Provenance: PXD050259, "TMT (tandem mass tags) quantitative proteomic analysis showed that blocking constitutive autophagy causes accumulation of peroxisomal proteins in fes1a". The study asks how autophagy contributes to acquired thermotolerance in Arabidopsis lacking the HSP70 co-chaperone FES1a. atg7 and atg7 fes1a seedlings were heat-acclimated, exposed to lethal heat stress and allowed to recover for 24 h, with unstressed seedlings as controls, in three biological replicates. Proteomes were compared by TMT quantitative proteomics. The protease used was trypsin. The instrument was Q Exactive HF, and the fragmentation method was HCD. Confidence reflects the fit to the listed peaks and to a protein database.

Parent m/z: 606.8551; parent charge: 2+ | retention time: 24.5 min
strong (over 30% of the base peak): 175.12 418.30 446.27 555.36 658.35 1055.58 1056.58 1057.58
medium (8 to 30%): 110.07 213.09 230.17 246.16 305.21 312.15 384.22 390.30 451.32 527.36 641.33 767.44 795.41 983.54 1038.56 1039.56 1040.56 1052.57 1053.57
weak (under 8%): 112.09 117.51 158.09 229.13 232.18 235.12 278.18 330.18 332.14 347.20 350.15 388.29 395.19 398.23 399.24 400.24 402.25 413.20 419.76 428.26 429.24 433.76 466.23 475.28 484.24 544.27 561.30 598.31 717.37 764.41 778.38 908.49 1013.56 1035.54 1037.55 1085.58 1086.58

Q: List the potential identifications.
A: [TMTpro]-LHPDVTAR (0.99)

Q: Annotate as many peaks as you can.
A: 110.07 Imm-H, 112.09 Imm-R-NH3, 158.09 y1-NH3, 175.12 y1, 213.09 int PD, 229.13 y2-NH3, 235.12 int HP, 246.16 y2, 305.21 whole tag, 312.15 int PDV, 330.18 y3-NH3, 347.20 y3, 350.15 int HPD, 384.22 b4++, 390.30 a1, 413.20 int PDVT, 418.30 b1, 428.26 y4-H2O, 429.24 y4-NH3, 433.76 b5++, 446.27 y4, 475.28 b6-H2O++, 484.24 int PDVTA, 527.36 a2, 544.27 y5-NH3, 555.36 b2, 561.30 y5, 641.33 y6-NH3, 658.35 y6, 767.44 b4, 778.38 y7-NH3, 795.41 y7

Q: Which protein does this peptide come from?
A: Large ribosomal subunit protein bL9c (RPL9, P25864), residues 182 to 189 (other genes whose proteins hold it: 2).

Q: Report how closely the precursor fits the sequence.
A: We calculate m/z 606.8546, so the error is +0.8 ppm.

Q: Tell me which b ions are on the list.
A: b1, b2, b4 and b5.